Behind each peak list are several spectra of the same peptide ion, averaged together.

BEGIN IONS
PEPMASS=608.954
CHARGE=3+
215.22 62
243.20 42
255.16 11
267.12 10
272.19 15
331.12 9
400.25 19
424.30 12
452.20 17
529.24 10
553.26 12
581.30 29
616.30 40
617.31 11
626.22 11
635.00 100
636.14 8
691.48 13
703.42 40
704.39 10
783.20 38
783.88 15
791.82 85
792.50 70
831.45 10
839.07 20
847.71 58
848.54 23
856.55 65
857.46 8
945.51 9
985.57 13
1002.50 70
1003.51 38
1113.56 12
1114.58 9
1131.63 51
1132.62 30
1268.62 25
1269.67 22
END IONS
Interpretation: IESNIHEGNQSSEQPR [0.99]
Protein: Phospho-2-dehydro-3-deoxyheptonate aldolase, Tyr-sensitive (aroF, P00888)
Residues: 302-317
Organism: Escherichia coli
Labelled peaks:
215.22	a2
243.20	b2
255.16	y2-NH3
272.19	y2
400.25	y3
529.24	y4
616.30	y5
617.31	y5+i
635.00	y11(2+)
691.48	y12(2+)
703.42	y6
704.39	y6+i
791.82	y14(2+)
831.45	y7
856.55	y15(2+)
945.51	y8
1002.50	y9
1003.51	y9+i
1113.56	y10-H2O
1114.58	y10-H2O+i
1131.63	y10
1132.62	y10+i
1268.62	y11
1269.67	y11+i

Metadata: The biological source of the sample is Escherichia coli. The peptide ions were fragmented by HCD. Fragment m/z values are accurate only to about 0.5.